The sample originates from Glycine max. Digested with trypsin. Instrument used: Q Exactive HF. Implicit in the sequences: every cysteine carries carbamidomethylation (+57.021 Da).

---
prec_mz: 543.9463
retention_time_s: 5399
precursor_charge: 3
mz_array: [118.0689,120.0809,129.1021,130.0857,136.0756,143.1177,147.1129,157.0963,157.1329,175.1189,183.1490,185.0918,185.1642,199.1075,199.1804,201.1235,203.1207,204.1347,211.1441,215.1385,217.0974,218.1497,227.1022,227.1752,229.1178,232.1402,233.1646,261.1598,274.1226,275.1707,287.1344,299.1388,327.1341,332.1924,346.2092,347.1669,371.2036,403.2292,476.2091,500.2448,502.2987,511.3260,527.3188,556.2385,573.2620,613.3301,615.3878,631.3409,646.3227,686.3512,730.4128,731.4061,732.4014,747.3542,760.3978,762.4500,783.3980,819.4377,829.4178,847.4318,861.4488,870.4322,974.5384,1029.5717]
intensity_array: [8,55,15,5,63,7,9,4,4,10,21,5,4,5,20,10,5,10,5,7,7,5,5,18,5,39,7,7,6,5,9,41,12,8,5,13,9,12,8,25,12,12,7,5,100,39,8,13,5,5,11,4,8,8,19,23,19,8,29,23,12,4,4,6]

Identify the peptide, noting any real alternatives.
1. RVDELFSPIPEDGR [0.99]

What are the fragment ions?
120.08 = b2-17(2+), 157.10 = int(SP-28), 175.12 = y1, 183.15 = int(PI-28), 185.09 = int(SP), 199.11 = int(PE-28), 211.14 = int(PI), 227.10 = int(PE), 232.14 = y2, 233.16 = int(LF-28), 261.16 = int(LF), 287.13 = y5(2+), 347.17 = y3, 371.20 = b3, 476.21 = y4, 500.24 = b4, 556.24 = y5-17, 573.26 = y5, 613.33 = b5, 686.35 = y6, 732.40 = a6, 760.40 = b6, 783.40 = y7, 819.44 = a7, 829.42 = b7-18, 847.43 = b7, 870.43 = y8
Probably co-isolated: YYFLVANAK (2+), giving 147.11 = y1, 218.15 = y2, 327.13 = b2, 332.19 = y3, 403.23 = y4, 502.30 = y5, 762.45 = y7